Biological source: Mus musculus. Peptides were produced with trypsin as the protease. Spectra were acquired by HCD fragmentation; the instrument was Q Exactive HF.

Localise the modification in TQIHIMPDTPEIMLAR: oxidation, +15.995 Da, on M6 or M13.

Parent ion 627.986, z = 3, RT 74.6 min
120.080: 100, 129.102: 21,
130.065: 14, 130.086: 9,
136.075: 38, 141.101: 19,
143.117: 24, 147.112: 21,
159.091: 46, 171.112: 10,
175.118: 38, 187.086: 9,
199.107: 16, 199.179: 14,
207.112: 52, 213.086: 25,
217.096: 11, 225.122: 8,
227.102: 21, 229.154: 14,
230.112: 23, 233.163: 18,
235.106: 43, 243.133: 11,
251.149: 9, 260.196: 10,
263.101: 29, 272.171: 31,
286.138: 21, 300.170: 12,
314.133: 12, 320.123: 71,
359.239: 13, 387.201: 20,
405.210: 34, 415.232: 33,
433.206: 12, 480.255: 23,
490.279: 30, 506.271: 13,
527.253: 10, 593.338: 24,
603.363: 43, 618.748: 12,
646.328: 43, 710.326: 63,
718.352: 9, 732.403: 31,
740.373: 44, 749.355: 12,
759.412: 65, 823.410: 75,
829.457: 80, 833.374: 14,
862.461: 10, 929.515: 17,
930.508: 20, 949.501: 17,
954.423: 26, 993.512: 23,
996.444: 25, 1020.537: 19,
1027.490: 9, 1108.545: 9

Localization to M6 is in line with y5 at 603.363, b6 at 740.373 and y7 at 829.457; localization to M13 is not. The residue carrying it is M6: TQIHIM[+15.9949]PDTPEIMLAR.

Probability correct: 0.99
Interpreted peaks: y1 = 175.118, y3 = 359.239, y4 = 490.279, y5 = 603.363, y6 = 732.403, y7 = 829.457, y7++ = 415.232, y8 = 930.508, b2 = 230.112, b4 = 480.255, b5 = 593.338, b6 = 740.373, b9++ = 527.253, b2-NH3 = 213.086, internal-PDT = 314.133